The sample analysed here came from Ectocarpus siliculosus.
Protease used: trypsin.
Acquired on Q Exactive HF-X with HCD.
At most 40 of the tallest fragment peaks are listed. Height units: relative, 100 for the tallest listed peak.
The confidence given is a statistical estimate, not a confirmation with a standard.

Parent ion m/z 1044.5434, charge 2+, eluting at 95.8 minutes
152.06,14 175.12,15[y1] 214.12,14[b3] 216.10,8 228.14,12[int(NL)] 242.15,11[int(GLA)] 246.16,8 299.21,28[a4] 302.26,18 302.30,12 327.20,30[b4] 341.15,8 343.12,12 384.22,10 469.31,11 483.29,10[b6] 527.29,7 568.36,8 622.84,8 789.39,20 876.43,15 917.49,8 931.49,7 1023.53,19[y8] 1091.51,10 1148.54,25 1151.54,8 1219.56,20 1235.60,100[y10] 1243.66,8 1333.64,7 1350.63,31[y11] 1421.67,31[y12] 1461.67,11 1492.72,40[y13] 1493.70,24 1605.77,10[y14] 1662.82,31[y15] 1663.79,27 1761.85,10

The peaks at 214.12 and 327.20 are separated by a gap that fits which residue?
For a gap of 113.08, the match is leucine or isoleucine (L/I), with residue mass 113.08.

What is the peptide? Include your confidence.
{"VGGIVGLAADPDFTENLLMR": "99%"}

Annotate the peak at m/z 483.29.
Ion: b6. m/z: 483.29. Corresponds to the first 6 residues (VGGIVG), charge 1+.